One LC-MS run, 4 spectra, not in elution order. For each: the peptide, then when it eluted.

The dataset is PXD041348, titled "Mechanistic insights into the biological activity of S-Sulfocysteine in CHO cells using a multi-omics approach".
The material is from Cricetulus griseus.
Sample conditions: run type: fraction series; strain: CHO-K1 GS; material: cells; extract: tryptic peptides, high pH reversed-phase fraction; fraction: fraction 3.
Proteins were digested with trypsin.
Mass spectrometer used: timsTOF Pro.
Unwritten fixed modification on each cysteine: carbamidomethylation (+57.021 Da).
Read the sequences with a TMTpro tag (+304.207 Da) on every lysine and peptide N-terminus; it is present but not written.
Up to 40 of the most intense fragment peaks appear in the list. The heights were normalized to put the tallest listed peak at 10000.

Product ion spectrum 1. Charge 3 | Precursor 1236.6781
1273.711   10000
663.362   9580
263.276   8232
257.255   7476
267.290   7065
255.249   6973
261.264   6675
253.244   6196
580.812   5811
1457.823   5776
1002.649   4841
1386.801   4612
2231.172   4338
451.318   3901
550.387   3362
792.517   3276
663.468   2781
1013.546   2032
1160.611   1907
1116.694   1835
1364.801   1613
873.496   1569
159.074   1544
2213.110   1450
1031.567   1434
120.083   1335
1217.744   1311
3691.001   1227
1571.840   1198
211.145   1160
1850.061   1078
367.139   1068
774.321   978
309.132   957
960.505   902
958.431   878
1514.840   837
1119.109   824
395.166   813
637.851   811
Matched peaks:
m/z 451.318: y1
m/z 550.387: y2
m/z 663.468: y3
m/z 792.517: y4
m/z 1002.649: y6
m/z 1116.694: y7
m/z 1217.744: y8
m/z 1364.801: y9
m/z 663.362: b4
m/z 873.496: b6
m/z 1031.567: b8
m/z 1160.611: b9
m/z 1273.711: b10
m/z 1386.801: b11
m/z 1457.823: b12
m/z 1514.840: b13
m/z 1571.840: b14
m/z 1013.546: b8-H2O
m/z 2213.110: b21-H2O
m/z 211.145: PL internal
m/z 120.083: F immonium
Proposed peptide: DGSVPLSAEILAGGCAGGSQVIFTNPLEIVK
Reliability: secure, 99%
Also possible: -
tR = 171.0 min

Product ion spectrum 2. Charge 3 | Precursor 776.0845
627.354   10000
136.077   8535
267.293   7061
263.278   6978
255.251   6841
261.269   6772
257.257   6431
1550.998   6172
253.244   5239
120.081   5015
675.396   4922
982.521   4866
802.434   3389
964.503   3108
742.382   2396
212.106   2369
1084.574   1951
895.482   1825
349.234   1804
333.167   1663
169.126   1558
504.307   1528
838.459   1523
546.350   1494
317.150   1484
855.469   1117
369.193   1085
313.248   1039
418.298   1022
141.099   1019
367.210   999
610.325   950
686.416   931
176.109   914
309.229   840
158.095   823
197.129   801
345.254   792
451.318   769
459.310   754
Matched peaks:
m/z 627.354: y5
m/z 742.382: y6
m/z 855.469: y7
m/z 1084.574: y10
m/z 418.298: b1
m/z 546.350: b2
m/z 675.396: b3
m/z 838.459: b4
m/z 895.482: b5
m/z 982.521: b6
m/z 158.095: y1-NH3
m/z 610.325: y5-NH3
m/z 964.503: b6-H2O
m/z 120.081: F immonium
m/z 136.077: Y immonium
Proposed peptide: LQEYGSIFTGALDPNLQR
Reliability: secure, 99%
Also possible: -
tR = 152.8 min

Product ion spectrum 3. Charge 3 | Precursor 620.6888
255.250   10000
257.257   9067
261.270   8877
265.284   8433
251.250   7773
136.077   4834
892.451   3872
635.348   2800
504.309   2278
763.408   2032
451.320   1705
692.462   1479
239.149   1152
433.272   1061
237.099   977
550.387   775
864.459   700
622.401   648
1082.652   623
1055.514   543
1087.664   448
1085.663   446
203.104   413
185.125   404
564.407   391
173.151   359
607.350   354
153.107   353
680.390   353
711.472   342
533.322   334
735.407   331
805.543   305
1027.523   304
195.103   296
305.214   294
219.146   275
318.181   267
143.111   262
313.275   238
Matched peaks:
m/z 451.320: y1
m/z 550.387: y2
m/z 692.462: y4
m/z 805.543: y5
m/z 433.272: b1
m/z 504.309: b2
m/z 635.348: b3
m/z 763.408: b4
m/z 892.451: b5
m/z 1055.514: b6
m/z 607.350: a3
m/z 864.459: a5
m/z 1027.523: a6
m/z 136.077: Y immonium
m/z 305.214: whole tag
Proposed peptide: QAMQEYIAAVK
Reliability: secure, 99%
Also possible: -
tR = 116.3 min

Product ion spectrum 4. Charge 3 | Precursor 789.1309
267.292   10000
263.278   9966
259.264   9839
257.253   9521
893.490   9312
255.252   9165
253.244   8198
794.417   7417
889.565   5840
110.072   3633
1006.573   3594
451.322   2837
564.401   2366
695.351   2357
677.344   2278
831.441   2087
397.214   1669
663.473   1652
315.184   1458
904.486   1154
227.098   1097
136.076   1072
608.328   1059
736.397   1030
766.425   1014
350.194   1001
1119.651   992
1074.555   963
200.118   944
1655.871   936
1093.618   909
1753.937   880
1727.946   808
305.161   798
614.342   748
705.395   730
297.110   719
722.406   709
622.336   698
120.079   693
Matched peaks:
m/z 451.322: y1
m/z 564.401: y2
m/z 663.473: y3
m/z 889.565: y5
m/z 608.328: b3
m/z 695.351: b4
m/z 794.417: b5
m/z 893.490: b6
m/z 1006.573: b7
m/z 1119.651: b8
m/z 677.344: b4-H2O
m/z 766.425: a5
Proposed peptide: DSTSVVLIQQTPEVIK
Reliability: secure, 99%
Also possible: -
tR = 126.1 min